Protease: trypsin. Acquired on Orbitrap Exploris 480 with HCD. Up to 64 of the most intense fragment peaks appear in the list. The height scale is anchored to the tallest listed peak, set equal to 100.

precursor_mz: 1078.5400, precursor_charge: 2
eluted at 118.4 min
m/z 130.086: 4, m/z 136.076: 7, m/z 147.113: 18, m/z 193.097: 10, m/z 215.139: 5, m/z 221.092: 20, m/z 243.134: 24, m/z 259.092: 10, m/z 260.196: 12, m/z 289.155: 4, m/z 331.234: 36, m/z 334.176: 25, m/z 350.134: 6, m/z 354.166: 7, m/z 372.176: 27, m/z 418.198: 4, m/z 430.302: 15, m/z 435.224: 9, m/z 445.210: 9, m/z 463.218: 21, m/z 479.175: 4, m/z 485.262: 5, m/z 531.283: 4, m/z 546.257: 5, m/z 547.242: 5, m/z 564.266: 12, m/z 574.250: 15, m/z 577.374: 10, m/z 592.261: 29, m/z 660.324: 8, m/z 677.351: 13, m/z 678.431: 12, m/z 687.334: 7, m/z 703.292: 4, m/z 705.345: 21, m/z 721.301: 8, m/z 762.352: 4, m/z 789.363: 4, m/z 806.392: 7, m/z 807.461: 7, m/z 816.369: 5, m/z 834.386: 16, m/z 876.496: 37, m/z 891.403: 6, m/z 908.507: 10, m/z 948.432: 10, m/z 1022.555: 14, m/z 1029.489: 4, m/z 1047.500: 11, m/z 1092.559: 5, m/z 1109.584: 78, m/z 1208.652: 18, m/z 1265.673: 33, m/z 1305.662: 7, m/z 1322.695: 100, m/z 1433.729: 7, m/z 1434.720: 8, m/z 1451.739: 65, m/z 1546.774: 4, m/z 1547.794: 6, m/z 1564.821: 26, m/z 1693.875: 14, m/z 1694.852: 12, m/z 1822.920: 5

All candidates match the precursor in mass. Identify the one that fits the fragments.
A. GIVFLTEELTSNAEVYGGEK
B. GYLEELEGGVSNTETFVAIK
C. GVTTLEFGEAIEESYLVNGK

Candidate B: GYLEELEGGVSNTETFVAIK. Number of matched b and y ions: 1 for A, 25 for B and 1 for C.

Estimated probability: 99%
Fragment assignments:
| m/z | ion |
|---|---|
| 130.086 | y1-17 |
| 136.076 | Y immonium |
| 147.113 | y1 |
| 193.097 | a2 |
| 215.139 | int(LE-28) |
| 221.092 | b2 |
| 243.134 | int(LE) |
| 259.092 | int(EE) |
| 260.196 | y2 |
| 331.234 | y3 |
| 334.176 | b3 |
| 354.166 | int(LEE-18) |
| 372.176 | int(LEE) |
| 430.302 | y4 |
| 435.224 | a4 |
| 445.210 | b4-18 |
| 463.218 | b4 |
| 485.262 | int(LEEL) |
| 564.266 | a5 |
| 574.250 | b5-18 |
| 577.374 | y5 |
| 592.261 | b5 |
| 677.351 | a6 |
| 687.334 | b6-18 |
| 705.345 | b6 |
| 806.392 | a7 |
| 807.461 | y7 |
| 816.369 | b7-18 |
| 834.386 | b7 |
| 891.403 | b8 |
| 908.507 | y8 |
| 948.432 | b9 |
| 1022.555 | y9 |
| 1029.489 | b10-18 |
| 1047.500 | b10 |
| 1092.559 | y10-17 |
| 1109.584 | y10 |
| 1208.652 | y11 |
| 1265.673 | y12 |
| 1305.662 | y13-17 |
| 1322.695 | y13 |
| 1433.729 | y14-18 |
| 1434.720 | y14-17 |
| 1451.739 | y14 |
| 1547.794 | y15-17 |
| 1564.821 | y15 |
| 1693.875 | y16 |
| 1822.920 | y17 |